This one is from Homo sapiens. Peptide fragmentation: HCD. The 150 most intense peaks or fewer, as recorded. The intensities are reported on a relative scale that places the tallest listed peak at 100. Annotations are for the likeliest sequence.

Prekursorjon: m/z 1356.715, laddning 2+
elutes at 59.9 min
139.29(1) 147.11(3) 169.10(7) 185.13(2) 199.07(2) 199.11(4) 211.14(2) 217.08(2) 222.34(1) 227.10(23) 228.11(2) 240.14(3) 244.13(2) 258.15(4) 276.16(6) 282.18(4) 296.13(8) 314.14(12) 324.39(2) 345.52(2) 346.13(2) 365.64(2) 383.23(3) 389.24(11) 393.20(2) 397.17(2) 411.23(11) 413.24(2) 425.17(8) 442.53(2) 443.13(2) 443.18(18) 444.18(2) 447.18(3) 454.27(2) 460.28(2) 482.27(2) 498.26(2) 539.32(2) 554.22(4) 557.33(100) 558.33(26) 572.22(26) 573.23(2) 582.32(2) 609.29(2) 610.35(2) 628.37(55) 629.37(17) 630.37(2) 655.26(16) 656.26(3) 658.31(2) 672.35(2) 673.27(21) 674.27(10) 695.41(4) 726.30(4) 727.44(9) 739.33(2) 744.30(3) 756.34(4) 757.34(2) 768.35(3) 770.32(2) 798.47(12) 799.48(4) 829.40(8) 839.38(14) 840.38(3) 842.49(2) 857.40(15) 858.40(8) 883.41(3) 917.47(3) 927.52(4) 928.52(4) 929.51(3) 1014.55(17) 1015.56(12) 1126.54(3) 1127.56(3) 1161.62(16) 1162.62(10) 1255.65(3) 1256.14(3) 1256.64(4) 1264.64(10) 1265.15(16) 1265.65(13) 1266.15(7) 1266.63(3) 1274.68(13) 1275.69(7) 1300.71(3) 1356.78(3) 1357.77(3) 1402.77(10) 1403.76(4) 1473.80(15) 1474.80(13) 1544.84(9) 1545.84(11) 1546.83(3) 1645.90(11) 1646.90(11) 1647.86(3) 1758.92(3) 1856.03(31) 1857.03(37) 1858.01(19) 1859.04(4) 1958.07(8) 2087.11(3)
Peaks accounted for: 147.11 -> y1 +K; 276.16 -> y2 +E; 389.24 -> y3 +I; 460.28 -> y4 +A; 557.33 -> y5 +P; 628.37 -> y6 +A; 727.44 -> y7 +V; 798.47 -> y8 +A; 927.52 -> y9 +E; 1014.55 -> y10 +S; 1161.62 -> y11 +F; 1402.77 -> y13 +QL; 1473.80 -> y14 +A; 1544.84 -> y15 +A; 1645.90 -> y16 +T; 1856.03 -> y18 +PL; 928.52 -> y18^2; 1264.64 -> y24^2; 185.13 -> b2 +LA; 282.18 -> b3 +P; 411.23 -> b4 +E; 498.26 -> b5 +S; 756.34 -> b7 +EE; 857.40 -> b8 +T; 258.15 -> y2-H2O; 539.32 -> y5-H2O; 610.35 -> y6-H2O; 1255.65 -> y24-H2O^2; 609.29 -> b6-H2O; 839.38 -> b8-H2O; 383.23 -> a4; 829.40 -> a8; 169.10 -> internal-AP; 199.07 -> internal-ES-H2O; 199.11 -> internal-TP; 211.14 -> internal-PL; 217.08 -> internal-ES; 227.10 -> internal-PE; 240.14 -> internal-APA; 244.13 -> internal-TAA; 296.13 -> internal-PES-H2O; 314.14 -> internal-PES; 346.13 -> internal-ESE; 443.18 -> internal-PESE; 447.18 -> internal-SEET; 454.27 -> internal-PLTAA; 572.22 -> internal-PESEE; 673.27 -> internal-PESEET; 228.11 -> internal-PE isotope; 444.18 -> internal-PESE isotope; 558.33 -> y5 isotope; 573.23 -> internal-PESEE isotope; 629.37 -> y6 isotope; 630.37 -> y6 2nd isotope; 674.27 -> internal-PESEET isotope; 757.34 -> b7 isotope; 799.48 -> y8 isotope; 840.38 -> b8-H2O isotope; 858.40 -> b8 isotope; 1015.56 -> y10 isotope; 1162.62 -> y11 isotope; 1256.14 -> y24-H2O^2 isotope; 1256.64 -> y24-H2O^2 2nd isotope; 1403.76 -> y13 isotope; 1474.80 -> y14 isotope; 1545.84 -> y15 isotope; 1646.90 -> y16 isotope; 1857.03 -> y18 isotope
Candidate: LAPESEETPLTAAQLFSEAVAPAIEK
How sure: 99%
Elemental formula: C121H194N28O42
Bond coverage: 21 of 25
Taxon: Homo sapiens
Order not fixed by the main ion series: L1-A2, P9-L10, Q14-L15